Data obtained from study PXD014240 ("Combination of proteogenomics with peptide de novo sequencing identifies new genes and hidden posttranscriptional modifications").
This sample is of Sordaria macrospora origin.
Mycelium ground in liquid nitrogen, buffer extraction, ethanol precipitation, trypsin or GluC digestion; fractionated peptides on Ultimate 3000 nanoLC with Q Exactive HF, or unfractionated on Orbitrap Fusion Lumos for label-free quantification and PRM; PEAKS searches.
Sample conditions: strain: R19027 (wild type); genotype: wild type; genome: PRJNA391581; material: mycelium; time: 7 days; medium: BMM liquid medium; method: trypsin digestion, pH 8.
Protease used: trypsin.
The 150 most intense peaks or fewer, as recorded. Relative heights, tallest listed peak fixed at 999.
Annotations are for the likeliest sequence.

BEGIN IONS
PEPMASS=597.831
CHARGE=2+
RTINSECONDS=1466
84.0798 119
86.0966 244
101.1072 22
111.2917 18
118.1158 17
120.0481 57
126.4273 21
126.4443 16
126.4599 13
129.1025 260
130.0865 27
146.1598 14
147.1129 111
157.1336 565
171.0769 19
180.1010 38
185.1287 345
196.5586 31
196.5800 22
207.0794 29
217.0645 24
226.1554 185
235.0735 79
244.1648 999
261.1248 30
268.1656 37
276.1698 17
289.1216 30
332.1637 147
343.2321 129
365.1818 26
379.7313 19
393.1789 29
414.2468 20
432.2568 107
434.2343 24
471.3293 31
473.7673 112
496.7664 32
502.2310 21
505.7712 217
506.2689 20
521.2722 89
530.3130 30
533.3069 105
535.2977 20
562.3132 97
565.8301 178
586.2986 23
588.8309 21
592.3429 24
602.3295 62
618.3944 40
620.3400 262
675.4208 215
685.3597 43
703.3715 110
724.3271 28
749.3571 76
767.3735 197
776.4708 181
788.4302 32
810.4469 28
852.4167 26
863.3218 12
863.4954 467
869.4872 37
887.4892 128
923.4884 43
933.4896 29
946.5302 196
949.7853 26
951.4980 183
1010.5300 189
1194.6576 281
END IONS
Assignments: 147.1129 y1 +K; 244.1648 y2 +P; 343.2321 y3 +V; 471.3293 y4 +K; 618.3944 y5 +F; 675.4208 y6 +G; 776.4708 y7 +T; 863.4954 y8 +S; 432.2568 y8++; 1010.5300 y9 +M(+15.99); 505.7712 y9++; 562.3132 y10++ +L; 185.1287 b2 +AL; 332.1637 b3 +M(+15.99); 724.3271 b7; 852.4167 b8 +K; 951.4980 b9 +V; 129.1025 y1-H2O; 130.0865 y1-NH3; 226.1554 y2-H2O; 379.7313 y7-H2O++; 946.5302 y9-CH4SO; 496.7664 y9-H2O++; 530.3130 y10-CH4SO++; 268.1656 b3-CH4SO; 502.2310 b5-H2O; 788.4302 b8-CH4SO; 933.4896 b9-H2O; 157.1336 a2; 565.8301 parent-CH4SO++; 588.8309 parent-H2O++; 1194.6576 parent; 207.0794 internal-M(+15.99)S-CO; 217.0645 internal-M(+15.99)S-H2O; 235.0735 internal-M(+15.99)S; 261.1248 internal-LM(+15.99); 276.1698 internal-FK; 393.1789 internal-STGF; 84.0798 immonium K-NH3; 86.0966 immonium L/I; 101.1072 immonium K; 506.2689 y9++ isotope
Top hit: ALM(+15.99)STGFKVPK
Match confidence: high, 99%
Lower-ranked matches: none close
Modifications: oxidation on M3; Elemental formula: C54H91N13O15S; Monoisotopic mass: 1193.6478 Da; Intensity explained: 77%; Bond coverage: 10 of 10; Taxon: Sordaria macrospora